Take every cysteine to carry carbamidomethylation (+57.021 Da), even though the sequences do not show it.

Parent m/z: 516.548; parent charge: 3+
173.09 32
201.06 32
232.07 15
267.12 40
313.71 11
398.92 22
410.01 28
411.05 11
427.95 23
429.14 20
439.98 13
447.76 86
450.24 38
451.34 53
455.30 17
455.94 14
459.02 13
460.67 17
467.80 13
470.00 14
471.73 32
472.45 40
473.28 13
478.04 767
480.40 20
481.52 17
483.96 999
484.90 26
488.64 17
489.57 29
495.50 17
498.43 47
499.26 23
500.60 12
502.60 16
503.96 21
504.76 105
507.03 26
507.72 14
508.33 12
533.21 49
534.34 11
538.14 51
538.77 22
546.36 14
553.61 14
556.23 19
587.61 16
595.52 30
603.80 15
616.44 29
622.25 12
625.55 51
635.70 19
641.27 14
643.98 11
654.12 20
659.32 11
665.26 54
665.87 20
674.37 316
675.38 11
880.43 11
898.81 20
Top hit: TVGTNT[+79.9663]PPS[+79.9663]PGFGR, probability 99%
Modified residues: phosphorylation on T6 and phosphorylation on S9; Elemental formula: C60H96N18O26P2; Intensity explained: 48%; Bonds covered: 5 of 13; Protein match: Tensin-1 (Tns1, E9Q0S6); Precursor neutral mass: 1546.622 Da; Residues the ladder does not order: T1-V2, G3-T4, P7-S9, P10-R14
Fragment matches: 173.09 a2; 201.06 b2; 267.12 y5^2; 447.76 y8^2; 483.96 p-98^3; 533.21 y5; 534.34 y5 isotope; 538.14 y9^2; 595.52 y10^2; 625.55 y12-98^2; 654.12 b6; 674.37 y12^2

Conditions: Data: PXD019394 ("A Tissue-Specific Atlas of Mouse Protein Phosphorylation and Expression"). Material from Mus musculus was analysed. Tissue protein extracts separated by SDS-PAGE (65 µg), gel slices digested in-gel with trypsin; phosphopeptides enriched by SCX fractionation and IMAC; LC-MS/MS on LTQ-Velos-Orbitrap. Digest: trypsin. MS/MS fragmentation: CID. The fragment scans are low resolution (about ±0.5 m/z).